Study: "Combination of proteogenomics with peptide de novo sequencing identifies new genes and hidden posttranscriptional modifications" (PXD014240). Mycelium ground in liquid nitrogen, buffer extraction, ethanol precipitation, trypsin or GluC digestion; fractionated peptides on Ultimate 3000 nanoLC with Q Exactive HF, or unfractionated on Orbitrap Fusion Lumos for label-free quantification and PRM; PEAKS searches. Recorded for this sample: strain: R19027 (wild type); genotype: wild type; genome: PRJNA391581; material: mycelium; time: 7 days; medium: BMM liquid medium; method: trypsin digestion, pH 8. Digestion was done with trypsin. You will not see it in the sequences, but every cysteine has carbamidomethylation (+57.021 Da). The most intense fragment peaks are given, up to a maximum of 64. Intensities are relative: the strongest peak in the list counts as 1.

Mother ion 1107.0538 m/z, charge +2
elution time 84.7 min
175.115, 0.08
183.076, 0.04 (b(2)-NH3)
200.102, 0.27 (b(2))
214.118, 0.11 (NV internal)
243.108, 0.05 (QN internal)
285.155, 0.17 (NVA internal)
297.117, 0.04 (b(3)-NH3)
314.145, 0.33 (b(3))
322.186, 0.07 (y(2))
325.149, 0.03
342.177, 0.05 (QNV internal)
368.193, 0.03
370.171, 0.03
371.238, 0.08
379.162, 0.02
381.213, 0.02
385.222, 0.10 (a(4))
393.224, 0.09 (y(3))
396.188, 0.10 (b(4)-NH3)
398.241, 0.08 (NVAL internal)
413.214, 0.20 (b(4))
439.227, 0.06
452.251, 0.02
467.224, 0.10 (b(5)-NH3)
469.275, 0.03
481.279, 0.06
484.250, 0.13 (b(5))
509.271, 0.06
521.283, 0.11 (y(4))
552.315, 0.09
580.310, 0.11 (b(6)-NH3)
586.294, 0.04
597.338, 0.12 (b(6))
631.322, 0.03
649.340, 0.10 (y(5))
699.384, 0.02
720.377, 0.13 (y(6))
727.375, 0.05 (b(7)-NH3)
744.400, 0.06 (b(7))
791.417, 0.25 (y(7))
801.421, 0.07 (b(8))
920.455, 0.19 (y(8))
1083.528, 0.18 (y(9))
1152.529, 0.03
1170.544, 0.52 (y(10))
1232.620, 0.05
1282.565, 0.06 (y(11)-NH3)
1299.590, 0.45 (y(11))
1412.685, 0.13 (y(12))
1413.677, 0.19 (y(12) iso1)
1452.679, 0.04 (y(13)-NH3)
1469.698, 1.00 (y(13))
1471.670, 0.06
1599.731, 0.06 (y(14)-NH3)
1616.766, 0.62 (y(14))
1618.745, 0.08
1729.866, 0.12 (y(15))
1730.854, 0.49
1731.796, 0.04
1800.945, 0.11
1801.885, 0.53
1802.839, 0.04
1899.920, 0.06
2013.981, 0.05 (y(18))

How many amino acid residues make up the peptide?
It contains 20 residues.

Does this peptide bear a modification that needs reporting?
No reportable modification.

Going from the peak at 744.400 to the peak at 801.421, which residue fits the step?
The residue mass of glycine (G) is 57.021, which matches the gap of 57.021.

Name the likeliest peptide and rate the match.
AQNVALFGLESYEAAQQAFR, probability 99%